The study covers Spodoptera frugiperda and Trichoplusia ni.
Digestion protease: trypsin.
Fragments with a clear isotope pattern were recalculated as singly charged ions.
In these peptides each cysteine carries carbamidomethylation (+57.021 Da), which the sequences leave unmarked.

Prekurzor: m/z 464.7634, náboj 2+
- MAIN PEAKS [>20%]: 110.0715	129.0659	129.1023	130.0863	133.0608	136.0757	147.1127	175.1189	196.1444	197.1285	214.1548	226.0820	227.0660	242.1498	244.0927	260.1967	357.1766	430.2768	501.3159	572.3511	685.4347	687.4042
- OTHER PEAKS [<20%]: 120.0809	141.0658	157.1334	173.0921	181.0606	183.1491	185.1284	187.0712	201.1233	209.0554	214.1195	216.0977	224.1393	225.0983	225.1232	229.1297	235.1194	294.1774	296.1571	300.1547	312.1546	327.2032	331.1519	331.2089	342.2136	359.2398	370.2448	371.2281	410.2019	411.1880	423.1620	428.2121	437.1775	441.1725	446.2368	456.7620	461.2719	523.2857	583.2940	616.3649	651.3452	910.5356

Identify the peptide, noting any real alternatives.
DQLAAALAR (almost certain, 99%)

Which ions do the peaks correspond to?
| m/z | ion |
|---|---|
| 244.09 | b2 |
| 572.35 | y6 |
| 685.43 | y7 |
| 501.32 | y5 |
| 175.12 | y1 |
| 227.07 | b2-NH3 |
| 226.08 | b2-H2O |
| 357.18 | b3 |
| 430.28 | y4 |
| 410.20 | b4-H2O |
| 428.21 | b4 |
| 327.20 | int(LAAA) |
| 411.19 | b4-NH3 |
| 214.12 | int(AAA) |
| 216.10 | a2 |
| 359.24 | y3 |
| 229.13 | y2-NH3 |
| 342.21 | y3-NH3 |